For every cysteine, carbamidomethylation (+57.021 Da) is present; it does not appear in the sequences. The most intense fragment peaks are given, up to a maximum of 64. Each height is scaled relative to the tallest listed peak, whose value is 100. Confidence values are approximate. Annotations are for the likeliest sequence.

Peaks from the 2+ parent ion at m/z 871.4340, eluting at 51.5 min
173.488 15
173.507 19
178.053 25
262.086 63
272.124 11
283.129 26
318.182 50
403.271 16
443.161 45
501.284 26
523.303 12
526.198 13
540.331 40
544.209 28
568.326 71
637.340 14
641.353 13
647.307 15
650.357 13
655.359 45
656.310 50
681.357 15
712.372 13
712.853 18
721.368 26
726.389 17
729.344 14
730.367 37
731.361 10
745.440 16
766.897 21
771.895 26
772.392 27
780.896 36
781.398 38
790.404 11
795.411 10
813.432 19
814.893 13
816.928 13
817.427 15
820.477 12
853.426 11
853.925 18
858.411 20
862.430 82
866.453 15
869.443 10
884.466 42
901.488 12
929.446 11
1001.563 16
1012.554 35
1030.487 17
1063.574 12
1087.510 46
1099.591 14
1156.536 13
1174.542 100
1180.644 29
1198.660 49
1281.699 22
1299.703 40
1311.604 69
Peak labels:
283.129,y2
443.161,y3
544.209,y4
858.411,y7
929.446,y8
1030.487,y9
1087.510,y10
1174.542,y11
1311.604,y12
656.310,y12²⁺
712.853,y13²⁺
814.893,y15²⁺
318.182,b3
568.326,b5
655.359,b6
712.372,b7
813.432,b8
884.466,b9
1012.554,b10
1099.591,b11
1198.660,b12
1299.703,b13
650.357,b13²⁺
730.367,b14²⁺
780.896,b15²⁺
526.198,y4-H2O
1156.536,y11-H2O
637.340,b6-H2O
795.411,b8-H2O
866.453,b9-H2O
1180.644,b12-H2O
1281.699,b13-H2O
641.353,b13-H2O²⁺
721.368,b14-H2O²⁺
771.895,b15-H2O²⁺
540.331,a5
862.430,parent-H2O²⁺
262.086,int. TC
772.392,b15-H2O²⁺ iso1
781.398,b15²⁺ iso1
Ranking: {"LGFLHSGTAKSVTCTY": "99%"}
PTMs: only the fixed ones
From protein: Cellular tumor antigen p53 (TP53, P04637)
Position in protein: 111-126
Observed mass: 1740.853 Da
Cleavage: one end was not made by the enzyme
Residues the ladder does not order: G2-F3

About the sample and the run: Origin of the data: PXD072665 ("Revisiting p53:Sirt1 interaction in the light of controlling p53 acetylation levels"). Species of origin: Homo sapiens. The study examines how the deacetylase Sirt1 binds and deacetylates the tumor suppressor p53, using recombinant proteins expressed in E. coli. Acetylated and non-acetylated p53 variants (monomeric, dimeric, tetrameric) were incubated with Sirt1 and analysed by native MS, time-resolved deacetylation LC-MS and DSBU cross-linking MS. The sample: material: recombinant acetylated p53 with Sirt1; genotype: p53 wild type (tetrameric), acetylated by p300; treatment: Sirt1 deacetylation with NAD+; time: 0 min after Sirt1 addition; extract: ArgC digest. Peptide fragmentation: HCD.